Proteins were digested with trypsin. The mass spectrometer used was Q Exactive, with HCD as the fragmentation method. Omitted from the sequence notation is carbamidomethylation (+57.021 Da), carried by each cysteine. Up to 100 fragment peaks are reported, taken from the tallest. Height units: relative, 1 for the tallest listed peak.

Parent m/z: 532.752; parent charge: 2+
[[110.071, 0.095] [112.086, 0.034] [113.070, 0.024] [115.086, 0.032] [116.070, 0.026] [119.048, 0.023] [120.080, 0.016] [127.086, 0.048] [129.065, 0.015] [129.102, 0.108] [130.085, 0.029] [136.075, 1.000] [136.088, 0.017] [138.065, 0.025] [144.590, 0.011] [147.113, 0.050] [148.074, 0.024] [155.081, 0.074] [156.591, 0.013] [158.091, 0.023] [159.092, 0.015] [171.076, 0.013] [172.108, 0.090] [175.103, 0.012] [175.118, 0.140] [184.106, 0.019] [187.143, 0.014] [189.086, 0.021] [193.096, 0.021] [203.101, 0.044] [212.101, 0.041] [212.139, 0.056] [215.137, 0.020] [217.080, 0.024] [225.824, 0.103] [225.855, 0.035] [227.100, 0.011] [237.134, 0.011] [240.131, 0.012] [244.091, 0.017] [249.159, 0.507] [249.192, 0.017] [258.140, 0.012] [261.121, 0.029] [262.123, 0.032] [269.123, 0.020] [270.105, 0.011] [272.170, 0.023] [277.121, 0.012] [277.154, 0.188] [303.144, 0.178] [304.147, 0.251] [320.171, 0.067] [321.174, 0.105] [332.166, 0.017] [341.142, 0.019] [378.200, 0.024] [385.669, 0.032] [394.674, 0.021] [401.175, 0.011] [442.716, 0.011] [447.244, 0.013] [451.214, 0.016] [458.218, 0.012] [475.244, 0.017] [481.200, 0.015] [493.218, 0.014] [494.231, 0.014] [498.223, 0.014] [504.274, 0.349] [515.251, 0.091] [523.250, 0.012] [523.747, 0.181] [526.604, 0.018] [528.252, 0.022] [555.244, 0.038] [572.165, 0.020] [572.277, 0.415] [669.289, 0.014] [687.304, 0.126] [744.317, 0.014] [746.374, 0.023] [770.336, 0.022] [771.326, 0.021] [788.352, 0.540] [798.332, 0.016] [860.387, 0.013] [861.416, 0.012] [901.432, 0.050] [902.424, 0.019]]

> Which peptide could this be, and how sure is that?
1. YLTDGPNER (0.99)

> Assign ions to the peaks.
112.09 immonium R-NH3 | 127.09 internal GP-CO | 136.08 immonium Y | 155.08 internal GP | 158.09 y1-NH3+ | 175.12 y1+ | 184.11 internal PN-CO | 187.14 internal LT-CO | 189.09 internal TD-CO | 212.10 internal PN | 215.14 internal LT | 217.08 internal TD | 244.09 internal NE | 249.16 a2+ | 269.12 internal GPN | 270.11 internal DGP | 277.15 b2+ | 341.14 internal PNE | 378.20 b3+ | 385.67 y7-H2O++ | 394.67 y7++ | 401.18 y3-NH3+ | 451.21 y8++ | 498.22 y4-NH3+ | 515.25 y4+ | 523.75 precursor-H2O++ | 555.24 y5-NH3+ | 572.28 y5+ | 669.29 y6-H2O+ | 687.30 y6+ | 744.32 b7-NH3+ | 770.34 y7-H2O+ | 771.33 y7-NH3+ | 788.35 y7+ | 901.43 y8+

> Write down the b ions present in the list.
b2 and b3.

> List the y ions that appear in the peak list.
y1, y4, y5, y6, y7 and y8.

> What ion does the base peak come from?
m/z 136.075 is immonium Y: the immonium ion of tyrosine.

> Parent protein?
Importin subunit alpha-1 (KPNA2, P52292), residues 277 to 285.